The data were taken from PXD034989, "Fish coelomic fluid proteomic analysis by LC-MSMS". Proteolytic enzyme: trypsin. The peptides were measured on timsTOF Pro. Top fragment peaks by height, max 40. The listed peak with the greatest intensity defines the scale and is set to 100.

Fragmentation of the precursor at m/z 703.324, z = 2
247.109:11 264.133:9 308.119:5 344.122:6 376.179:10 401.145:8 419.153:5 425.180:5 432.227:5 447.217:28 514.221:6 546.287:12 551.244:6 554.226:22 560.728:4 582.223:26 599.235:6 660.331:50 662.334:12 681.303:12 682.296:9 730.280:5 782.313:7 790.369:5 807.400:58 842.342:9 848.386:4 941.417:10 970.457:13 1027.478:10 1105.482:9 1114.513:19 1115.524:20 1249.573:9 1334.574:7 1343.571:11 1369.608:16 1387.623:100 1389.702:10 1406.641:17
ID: QYSGYFNVADNK
How sure: very strong, 99%
Share of listed intensity explained: 49%
Cleavages seen: 8 of 11
Observed mass: 1404.633 Da
Annotation: 264.133 is a2; 376.179 is y3; 419.153 is b4-NH3; 425.180 is int(YFN); 447.217 is y4; 546.287 is y5; 582.223 is b5-NH3; 599.235 is b5; 660.331 is y6; 790.369 is y7-NH3; 807.400 is y7; 842.342 is b7-H2O; 941.417 is b8-H2O; 970.457 is y8; 1027.478 is y9; 1114.513 is y10; 1115.524 is y10+i